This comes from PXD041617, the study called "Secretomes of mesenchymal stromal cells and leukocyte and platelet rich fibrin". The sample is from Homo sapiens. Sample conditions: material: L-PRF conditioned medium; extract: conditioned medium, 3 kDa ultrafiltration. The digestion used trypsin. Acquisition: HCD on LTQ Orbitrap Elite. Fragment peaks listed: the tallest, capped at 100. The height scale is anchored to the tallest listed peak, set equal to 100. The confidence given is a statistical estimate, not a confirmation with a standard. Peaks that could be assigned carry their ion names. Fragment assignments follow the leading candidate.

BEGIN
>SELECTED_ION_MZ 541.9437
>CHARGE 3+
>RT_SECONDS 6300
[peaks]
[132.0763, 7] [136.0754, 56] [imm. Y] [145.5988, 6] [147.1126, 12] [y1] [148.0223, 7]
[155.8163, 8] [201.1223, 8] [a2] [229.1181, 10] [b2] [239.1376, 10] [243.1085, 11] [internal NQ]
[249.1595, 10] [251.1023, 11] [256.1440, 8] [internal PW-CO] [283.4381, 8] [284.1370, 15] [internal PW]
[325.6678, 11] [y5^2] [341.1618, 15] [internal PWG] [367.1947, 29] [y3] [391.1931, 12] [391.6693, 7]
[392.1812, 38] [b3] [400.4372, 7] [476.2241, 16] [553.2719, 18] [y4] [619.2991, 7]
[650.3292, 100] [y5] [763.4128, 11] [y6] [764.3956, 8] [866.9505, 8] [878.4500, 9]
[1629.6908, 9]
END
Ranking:
- IDYINQNLPWGYK (confident)
Chemical formula: C77H110N18O21
Monoisotopic mass: 1622.8093 Da
Mass error: -0.0 ppm
Share of listed intensity explained: 69%
Precursor neutral mass: 1622.809 Da